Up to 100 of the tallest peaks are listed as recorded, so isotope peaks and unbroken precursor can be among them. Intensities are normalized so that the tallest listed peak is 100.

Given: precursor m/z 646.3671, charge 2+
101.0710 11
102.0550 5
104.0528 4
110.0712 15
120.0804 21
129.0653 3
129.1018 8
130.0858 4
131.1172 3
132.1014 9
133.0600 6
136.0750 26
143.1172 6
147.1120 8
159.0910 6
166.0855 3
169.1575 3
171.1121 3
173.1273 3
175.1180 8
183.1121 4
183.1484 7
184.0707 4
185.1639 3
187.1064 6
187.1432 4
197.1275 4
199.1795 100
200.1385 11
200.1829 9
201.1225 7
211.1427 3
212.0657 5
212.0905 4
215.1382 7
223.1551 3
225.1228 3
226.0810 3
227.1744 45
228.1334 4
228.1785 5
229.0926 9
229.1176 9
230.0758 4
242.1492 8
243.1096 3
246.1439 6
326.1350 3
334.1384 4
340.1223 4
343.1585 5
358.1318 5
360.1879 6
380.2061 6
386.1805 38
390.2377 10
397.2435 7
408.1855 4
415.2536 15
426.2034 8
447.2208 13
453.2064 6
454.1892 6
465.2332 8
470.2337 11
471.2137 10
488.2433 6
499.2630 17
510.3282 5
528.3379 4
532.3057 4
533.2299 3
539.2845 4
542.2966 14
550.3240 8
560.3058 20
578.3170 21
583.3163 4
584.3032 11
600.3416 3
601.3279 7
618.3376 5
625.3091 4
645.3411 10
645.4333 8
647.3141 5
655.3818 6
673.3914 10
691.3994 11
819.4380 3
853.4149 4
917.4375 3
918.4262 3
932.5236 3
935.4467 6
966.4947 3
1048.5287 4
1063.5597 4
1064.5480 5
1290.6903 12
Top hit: IIYSTLLQNNI [0.99]
Calculated monoisotopic mass: 1290.7184 Da
Matched intensity: 46%
Cleavages seen: 8 of 10
Order not shown by the fragments: S4-T5
Peak assignments:
- 101.0710: imm(Q)
- 132.1014: y1
- 136.0750: imm(Y)
- 199.1795: a2
- 200.1829: a2 13C
- 227.1744: b2
- 228.1334: y2-H2O
- 228.1785: b2 13C
- 229.1176: y2-NH3
- 246.1439: y2
- 343.1585: y3-NH3
- 360.1879: y3
- 390.2377: b3
- 415.2536: int STLL
- 465.2332: int IYST
- 470.2337: y4-H2O
- 471.2137: y4-NH3
- 488.2433: y4
- 550.3240: a5
- 560.3058: b5-H2O
- 578.3170: b5
- 584.3032: y5-NH3
- 601.3279: y5
- 673.3914: b6-H2O
- 691.3994: b6
- 1048.5287: y9-NH3

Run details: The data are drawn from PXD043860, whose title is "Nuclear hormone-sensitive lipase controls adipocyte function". Species sampled: Homo sapiens. Protease for the digest: trypsin. Run on Q Exactive. The software merged each recognised isotope cluster into one peak at charge 1.